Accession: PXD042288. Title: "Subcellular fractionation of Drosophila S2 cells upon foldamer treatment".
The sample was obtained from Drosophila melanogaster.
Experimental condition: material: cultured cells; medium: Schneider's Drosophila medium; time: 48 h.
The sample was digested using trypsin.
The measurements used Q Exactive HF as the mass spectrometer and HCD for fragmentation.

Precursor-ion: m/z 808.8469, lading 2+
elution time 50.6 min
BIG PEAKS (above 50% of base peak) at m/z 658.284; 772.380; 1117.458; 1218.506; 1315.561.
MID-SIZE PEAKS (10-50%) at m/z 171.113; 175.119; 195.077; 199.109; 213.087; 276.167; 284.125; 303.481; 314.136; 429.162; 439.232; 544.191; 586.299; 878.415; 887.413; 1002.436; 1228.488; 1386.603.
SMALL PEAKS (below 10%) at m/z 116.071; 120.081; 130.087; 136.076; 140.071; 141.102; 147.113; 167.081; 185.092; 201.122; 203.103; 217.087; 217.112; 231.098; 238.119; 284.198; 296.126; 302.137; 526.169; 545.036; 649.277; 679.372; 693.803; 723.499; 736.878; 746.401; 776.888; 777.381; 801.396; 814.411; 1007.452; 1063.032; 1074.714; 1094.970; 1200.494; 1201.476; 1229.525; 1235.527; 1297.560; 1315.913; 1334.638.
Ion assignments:
- y1, 175.119
- y2, 276.167
- y3, 439.232
- y4, 586.299
- y5, 772.380
- y6, 887.413
- y7, 1002.436
- y8, 1117.458
- y9, 1218.506
- y10, 1315.561
- y10++, 658.284
- y11, 1386.603
- y11++, 693.803
- b2, 231.098
- b3, 302.137
- y9-H2O, 1200.494
- y9-NH3, 1201.476
- y10-H2O, 1297.560
- y10-H2O++, 649.277
- b2-H2O, 213.087
- b3-H2O, 284.125
- a2, 203.103
- internal PT-CO, 171.113
- internal PT, 199.109
- internal PTD-H2O, 296.126
- internal PTD, 314.136
- internal PTDD, 429.162
- internal PTDDD, 544.191
- imm. F, 120.081
- imm. Y, 136.076
Suggested sequence: ETAPTDDDWFYTR, very strong
Molecular formula: C72H97N17O26
Theoretical neutral mass: 1615.6791 Da
Precursor error: +0.1 ppm
Cleavages seen: 11 of 12
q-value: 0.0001
Protein: Small ribosomal subunit protein eS19B (RpS19b, Q7KS38)
Residues: 44-56
Order not shown by the fragments: E1-T2